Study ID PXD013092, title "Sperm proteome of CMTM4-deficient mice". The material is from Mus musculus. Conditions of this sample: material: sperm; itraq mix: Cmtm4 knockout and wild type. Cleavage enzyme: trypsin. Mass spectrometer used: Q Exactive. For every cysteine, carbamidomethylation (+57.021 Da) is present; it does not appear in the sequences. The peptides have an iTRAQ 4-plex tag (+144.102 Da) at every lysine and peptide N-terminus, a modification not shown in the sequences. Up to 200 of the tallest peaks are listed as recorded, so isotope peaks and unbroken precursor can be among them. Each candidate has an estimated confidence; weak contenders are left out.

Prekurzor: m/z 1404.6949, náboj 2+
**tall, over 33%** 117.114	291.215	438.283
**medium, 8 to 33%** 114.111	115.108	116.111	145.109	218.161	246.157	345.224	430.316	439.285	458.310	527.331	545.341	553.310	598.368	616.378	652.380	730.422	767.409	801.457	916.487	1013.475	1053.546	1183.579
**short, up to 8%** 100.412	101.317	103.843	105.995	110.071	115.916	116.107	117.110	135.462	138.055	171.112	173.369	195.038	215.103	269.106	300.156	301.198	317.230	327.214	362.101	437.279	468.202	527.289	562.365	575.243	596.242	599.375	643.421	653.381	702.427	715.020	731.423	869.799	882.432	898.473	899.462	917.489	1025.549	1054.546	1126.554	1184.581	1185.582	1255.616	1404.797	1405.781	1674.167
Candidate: TVLSANADHMAQIEGLMDDVDFK, 99%
Molecular formula: C115[13C]6H194N30[15N]2O40S2; Precursor mass error: +1.4 ppm; Bond coverage: 19 of 22; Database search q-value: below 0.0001; Taxon: Mus musculus; Measured neutral mass: 2807.375 Da; Order not fixed by the main ion series: M10-A11, Q12-E14
Fragment ions: y2 = 438.283; reporter ion = 117.114; y1 = 291.215; reporter ion = 115.108; b8 = 916.487; reporter ion = 116.111; reporter ion = 114.111; b3 = 458.310; b1 = 246.157; b2 = 345.224; y3 = 553.310; b4-H2O = 527.331; y2 M+1 = 439.285; b6 = 730.422; y5 = 767.409; b9 = 1053.546; y4 = 652.380; whole tag = 145.109; a3 = 430.316; b5-H2O = 598.368; y9 = 1183.579; a1 = 218.161; b7 = 801.457; b5 = 616.378; b4 = 545.341; y7 = 1013.475; a9 = 1025.549; b8 M+1 = 917.489; y6 = 882.432; a2 = 317.230; y9 M+1 = 1184.581; internal-HM = 269.106; imm(H) = 110.071; y4 M+1 = 653.381; b5-H2O M+1 = 599.375; b11 = 1255.616; b6 M+1 = 731.423; y9 M+2 = 1185.582; internal-HMAQ = 468.202; b2-H2O = 327.214; b9 M+1 = 1054.546; internal-DV = 215.103; b8-NH3 = 899.462; internal-IEG = 300.156; a6 = 702.427; y8 = 1126.554; reporter ion = 117.110; internal-MDD = 362.101; internal-GL = 171.112; reporter ion = 116.107